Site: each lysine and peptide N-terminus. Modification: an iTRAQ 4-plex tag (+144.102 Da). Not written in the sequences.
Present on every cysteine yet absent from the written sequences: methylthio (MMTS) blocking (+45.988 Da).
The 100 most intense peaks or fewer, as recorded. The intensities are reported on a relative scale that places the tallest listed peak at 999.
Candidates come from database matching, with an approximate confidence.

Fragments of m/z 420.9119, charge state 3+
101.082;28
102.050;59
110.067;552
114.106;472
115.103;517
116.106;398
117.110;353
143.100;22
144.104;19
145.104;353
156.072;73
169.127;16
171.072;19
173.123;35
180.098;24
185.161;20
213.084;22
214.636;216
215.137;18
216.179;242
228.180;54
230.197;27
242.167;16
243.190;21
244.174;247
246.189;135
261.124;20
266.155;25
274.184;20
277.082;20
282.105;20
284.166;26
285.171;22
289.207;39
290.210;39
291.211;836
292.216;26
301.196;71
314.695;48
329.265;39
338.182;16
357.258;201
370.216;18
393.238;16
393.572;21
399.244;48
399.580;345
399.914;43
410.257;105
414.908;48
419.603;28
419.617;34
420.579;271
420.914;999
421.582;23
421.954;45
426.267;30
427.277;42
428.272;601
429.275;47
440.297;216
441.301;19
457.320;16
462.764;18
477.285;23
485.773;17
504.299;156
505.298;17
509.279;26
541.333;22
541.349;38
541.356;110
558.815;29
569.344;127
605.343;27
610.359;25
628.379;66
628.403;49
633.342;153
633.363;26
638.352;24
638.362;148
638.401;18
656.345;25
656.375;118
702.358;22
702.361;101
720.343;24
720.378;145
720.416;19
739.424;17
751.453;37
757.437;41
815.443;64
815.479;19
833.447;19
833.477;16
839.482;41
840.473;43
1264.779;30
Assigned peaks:
291.211  y1 +K
428.272  y2 +H
214.636  y2++
541.356  y3 +I
628.379  y4 +S
314.695  y4++
757.437  y5 +E
509.279  y7++ +LM[Oxidation]
244.174  b1 +V
357.258  b2 +L
504.299  b3 +M[Oxidation]
633.342  b4 +E
720.378  b5 +S
833.447  b6 +I
274.184  y1-NH3
410.257  y2-H2O
739.424  y5-H2O
370.216  y5-H2O++
440.297  b3-CH4SO
702.361  b5-H2O
815.443  b6-H2O
216.179  a1
329.265  a2
605.343  a4
414.908  p-H2O+++
261.124  internal LM[Oxidation]
277.082  internal M[Oxidation]E
114.106  tag reporter
115.103  tag reporter
116.106  tag reporter
117.110  tag reporter
215.137  y2++ iso1
292.216  y1 iso1
429.275  y2 iso1
441.301  b3-CH4SO iso1
505.298  b3 iso1
Candidate: VLM[Oxidation]ESIHK
Estimated confidence: 99%
Mods: oxidation on M3
Formula: C50[13C]6H97N13[15N]2O15S
Theoretical neutral mass: 1259.7151 Da
Precursor mass error: -1.0 ppm
Intensity explained: 55%
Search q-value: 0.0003
Order not shown by the fragments: none

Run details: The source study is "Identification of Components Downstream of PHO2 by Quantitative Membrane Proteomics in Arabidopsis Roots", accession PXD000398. This one is from Arabidopsis thaliana. Conditions of this sample: material: root; fraction: SCX fraction 48. Proteins were digested with trypsin. The peptides were measured on TripleTOF 5600.